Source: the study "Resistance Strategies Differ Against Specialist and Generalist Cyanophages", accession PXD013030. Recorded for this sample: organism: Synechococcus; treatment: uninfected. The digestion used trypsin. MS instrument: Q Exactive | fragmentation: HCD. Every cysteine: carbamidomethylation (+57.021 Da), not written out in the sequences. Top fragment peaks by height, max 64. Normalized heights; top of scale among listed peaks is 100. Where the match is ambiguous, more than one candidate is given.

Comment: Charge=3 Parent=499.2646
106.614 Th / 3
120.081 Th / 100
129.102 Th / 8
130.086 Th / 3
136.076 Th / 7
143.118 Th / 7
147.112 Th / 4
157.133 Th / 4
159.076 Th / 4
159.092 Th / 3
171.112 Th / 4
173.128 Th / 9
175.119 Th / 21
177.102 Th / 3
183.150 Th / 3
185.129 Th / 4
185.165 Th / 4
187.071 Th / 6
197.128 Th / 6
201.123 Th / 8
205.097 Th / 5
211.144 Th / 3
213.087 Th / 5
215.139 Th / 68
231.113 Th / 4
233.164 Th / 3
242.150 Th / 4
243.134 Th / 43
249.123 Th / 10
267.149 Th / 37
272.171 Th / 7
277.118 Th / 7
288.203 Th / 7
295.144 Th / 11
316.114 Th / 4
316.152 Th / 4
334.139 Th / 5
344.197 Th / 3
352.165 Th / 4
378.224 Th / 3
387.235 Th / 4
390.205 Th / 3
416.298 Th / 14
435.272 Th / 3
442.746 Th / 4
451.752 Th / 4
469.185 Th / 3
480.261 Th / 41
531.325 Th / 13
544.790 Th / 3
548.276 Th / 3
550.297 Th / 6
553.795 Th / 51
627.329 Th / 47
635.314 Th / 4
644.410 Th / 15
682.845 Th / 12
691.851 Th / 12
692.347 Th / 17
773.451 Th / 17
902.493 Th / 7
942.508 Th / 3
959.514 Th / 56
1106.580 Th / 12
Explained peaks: 120.08: imm(F); 159.08: internal-GE-CO; 175.12: y1; 177.10: internal-FG-CO; 187.07: internal-GE; 205.10: internal-FG; 215.14: a2; 243.13: b2; 249.12: internal-EF-CO; 267.15: internal-FF-CO; 277.12: internal-EF; 288.20: y2; 295.14: internal-FF; 316.11: internal-GEE; 334.14: internal-FGE; 352.17: internal-FFG; 378.22: y6-H2O++; 390.21: b3; 416.30: y3; 442.75: y7-H2O++; 451.75: y7++; 480.26: y8++; 531.33: y4; 544.79: y9-H2O++; 553.80: y9++; 627.33: y10++; 644.41: y5; 682.85: y11-H2O++; 691.85: y11++; 692.35: y11++ isotope; 773.45: y6; 902.49: y7; 959.51: y8; 1106.58: y9
Rank 1: LEFFGEELDKLR
Estimated confidence: 0.99
PTMs: none; Calculated mass: 1494.7718 Da; Explained intensity: 83%; Cleavages seen: 11 of 11; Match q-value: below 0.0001; Measured neutral mass: 1494.772 Da; Stretches of unproven order: none